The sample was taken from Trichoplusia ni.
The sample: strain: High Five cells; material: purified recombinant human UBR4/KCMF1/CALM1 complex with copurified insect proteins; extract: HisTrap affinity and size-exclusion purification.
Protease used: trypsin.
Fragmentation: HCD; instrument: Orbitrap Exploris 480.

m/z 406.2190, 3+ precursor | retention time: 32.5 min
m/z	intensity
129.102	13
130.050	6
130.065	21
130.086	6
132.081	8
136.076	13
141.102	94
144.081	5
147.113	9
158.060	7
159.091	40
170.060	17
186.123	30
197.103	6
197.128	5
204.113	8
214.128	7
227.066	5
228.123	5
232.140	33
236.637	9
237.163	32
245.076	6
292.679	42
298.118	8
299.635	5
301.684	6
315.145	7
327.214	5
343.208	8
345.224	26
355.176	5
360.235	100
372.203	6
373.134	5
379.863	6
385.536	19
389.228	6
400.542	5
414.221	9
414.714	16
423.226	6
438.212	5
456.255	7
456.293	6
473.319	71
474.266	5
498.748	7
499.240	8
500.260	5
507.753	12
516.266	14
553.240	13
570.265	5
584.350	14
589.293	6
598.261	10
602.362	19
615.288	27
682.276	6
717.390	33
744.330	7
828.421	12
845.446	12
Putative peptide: [Carbamidomethyl]-KWQDELGRK [75%]; K[Carbamidomethyl]WQDELGRK [15%]
Protein: 60S ribosomal protein L3 (LOC113506956, A0A7E5WYP5) | Location: 136-144 | Species: Trichoplusia ni
Fragment matches for the first candidate:
mz,ion
129.102,y1-H2O
130.086,y1-NH3
147.113,y1
159.091,immonium W
186.123,b1
214.128,GR internal
227.066,DE-H2O internal
237.163,y4^2+
245.076,DE internal
292.679,y5-H2O^2+
299.635,b4-NH3^2+
301.684,y5^2+
315.145,WQ internal
327.214,LGR internal
343.208,y3-NH3
355.176,b2-NH3
360.235,y3
372.203,b2
373.134,QDE internal
400.542,prec-NH3^3+
414.221,y7-H2O^2+
414.714,y7-NH3^2+
423.226,y7^2+
456.255,ELGR internal
456.293,y4-NH3
473.319,y4
500.260,b3
507.753,y8-NH3^2+
516.266,y8^2+
584.350,y5-H2O
598.261,b4-NH3
602.362,y5
615.288,b4
717.390,y6
744.330,b5
828.421,y7-NH3
845.446,y7